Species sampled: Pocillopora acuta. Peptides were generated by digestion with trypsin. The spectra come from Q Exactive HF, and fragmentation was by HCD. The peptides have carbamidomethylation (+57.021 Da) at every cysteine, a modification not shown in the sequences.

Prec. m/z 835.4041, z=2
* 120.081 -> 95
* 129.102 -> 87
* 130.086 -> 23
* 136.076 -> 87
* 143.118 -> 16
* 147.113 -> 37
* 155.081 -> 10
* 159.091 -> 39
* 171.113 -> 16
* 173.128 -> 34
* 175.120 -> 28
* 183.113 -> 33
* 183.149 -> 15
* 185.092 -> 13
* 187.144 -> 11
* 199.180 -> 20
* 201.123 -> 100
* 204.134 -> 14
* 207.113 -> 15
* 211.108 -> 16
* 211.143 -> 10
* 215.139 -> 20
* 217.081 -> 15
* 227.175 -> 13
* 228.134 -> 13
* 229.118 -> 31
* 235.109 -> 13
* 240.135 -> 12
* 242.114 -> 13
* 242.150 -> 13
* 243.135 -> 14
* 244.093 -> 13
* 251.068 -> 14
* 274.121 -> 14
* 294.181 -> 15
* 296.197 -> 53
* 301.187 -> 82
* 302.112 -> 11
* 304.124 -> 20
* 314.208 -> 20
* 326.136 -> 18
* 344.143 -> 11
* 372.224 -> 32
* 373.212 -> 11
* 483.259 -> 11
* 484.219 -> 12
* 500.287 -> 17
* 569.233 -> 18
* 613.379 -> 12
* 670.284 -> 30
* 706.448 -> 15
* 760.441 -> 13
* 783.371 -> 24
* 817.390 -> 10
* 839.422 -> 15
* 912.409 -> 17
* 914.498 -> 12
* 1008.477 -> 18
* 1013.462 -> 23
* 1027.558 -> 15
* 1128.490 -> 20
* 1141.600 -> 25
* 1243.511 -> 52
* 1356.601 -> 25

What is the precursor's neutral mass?
It is 1668.794 Da, since (m/z − 1.00728) × 2 gives that value.

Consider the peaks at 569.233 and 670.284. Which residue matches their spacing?
The match is threonine (T): gap 101.051, residue mass 101.048.

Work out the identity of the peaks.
{"immonium F": 120.081, "y1-18": 129.102, "y1-17": 130.086, "y1": 147.113, "a2": 173.128, "b2-18": 183.113, "b2": 201.123, "y2": 294.181, "b3-18": 296.197, "b3": 314.208, "internal-LDD": 344.143, "y4": 569.233, "y5": 670.284, "y6": 783.371, "y7": 912.409, "y8": 1013.462, "y9": 1128.490, "y10": 1243.511, "y11": 1356.601}

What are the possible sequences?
{"ISLLDDTELTCDFK": 0.99}

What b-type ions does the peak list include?
b2 and b3.

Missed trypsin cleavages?
Missed cleavages: none.

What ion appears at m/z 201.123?
The ion observed at m/z 201.123 is b2. It represents the first 2 residues (IS), charge 1+.

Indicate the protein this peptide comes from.
FERM domain-containing protein (pdam_00010294, A0A3M6TMN0, Pocillopora damicornis), residues 18 to 31; it is shared, with other genes numbering 1.